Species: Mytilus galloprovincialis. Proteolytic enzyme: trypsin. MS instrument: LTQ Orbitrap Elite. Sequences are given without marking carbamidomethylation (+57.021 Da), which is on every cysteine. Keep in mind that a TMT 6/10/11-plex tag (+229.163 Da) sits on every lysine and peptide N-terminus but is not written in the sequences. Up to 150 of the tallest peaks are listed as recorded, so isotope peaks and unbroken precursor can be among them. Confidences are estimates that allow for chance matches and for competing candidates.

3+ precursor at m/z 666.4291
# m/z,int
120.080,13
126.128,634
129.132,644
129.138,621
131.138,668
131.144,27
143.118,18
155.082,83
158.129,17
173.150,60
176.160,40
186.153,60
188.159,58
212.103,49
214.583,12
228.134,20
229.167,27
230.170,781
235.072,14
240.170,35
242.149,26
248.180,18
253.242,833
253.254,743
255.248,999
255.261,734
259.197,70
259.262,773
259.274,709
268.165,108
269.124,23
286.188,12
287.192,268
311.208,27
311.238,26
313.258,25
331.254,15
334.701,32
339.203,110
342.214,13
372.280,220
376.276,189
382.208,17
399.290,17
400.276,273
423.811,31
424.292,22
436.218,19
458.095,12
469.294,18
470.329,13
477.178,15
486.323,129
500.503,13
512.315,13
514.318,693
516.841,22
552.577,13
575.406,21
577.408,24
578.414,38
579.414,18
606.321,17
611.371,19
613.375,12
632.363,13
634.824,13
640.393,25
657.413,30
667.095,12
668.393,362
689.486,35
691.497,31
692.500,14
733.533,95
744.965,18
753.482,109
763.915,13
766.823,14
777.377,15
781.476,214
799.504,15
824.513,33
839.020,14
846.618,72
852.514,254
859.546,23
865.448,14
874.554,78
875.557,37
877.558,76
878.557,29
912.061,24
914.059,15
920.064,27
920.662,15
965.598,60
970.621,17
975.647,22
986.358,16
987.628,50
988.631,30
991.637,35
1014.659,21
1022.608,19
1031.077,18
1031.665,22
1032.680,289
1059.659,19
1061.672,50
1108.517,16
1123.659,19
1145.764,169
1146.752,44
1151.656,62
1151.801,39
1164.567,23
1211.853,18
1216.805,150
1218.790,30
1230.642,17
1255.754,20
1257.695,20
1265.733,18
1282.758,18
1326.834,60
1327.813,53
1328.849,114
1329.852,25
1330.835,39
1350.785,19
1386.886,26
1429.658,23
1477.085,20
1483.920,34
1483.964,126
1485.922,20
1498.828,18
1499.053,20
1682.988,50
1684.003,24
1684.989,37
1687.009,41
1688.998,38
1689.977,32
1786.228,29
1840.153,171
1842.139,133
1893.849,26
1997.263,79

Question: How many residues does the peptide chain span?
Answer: Residue count: 13.

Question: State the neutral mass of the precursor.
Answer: It comes to 1996.265 Da, via (m/z − 1.00728) × 3.

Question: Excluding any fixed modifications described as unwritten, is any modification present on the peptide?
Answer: None to report.

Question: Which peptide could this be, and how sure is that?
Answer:
* GLNPGLAIGEIKK | 99%

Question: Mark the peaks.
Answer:
reporter ion: 126.128
reporter ion: 129.132
reporter ion: 129.138
reporter ion: 131.138
reporter ion: 131.144
tag ion: 230.170
int(GLA): 242.149
a(1): 259.197
int(PGL): 268.165
int(NPG): 269.124
b(1): 287.192
int(PGLA): 339.203
a(2): 372.280
y(1): 376.276
int(LNPG): 382.208
b(2): 400.276
y(3)(2+): 423.811
a(3): 486.323
b(3): 514.318
y(5)(2+): 516.841
b(4): 611.371
a(5): 640.393
int(GEIK): 657.413
b(5): 668.393
y(2): 733.533
a(6): 753.482
b(6): 781.476
y(11)(2+): 799.504
y(3): 846.618
b(7): 852.514
b(8): 965.598
y(5): 1032.680
y(6): 1145.764
b(10): 1151.656
y(7): 1216.805
y(10): 1483.964
p: 1997.263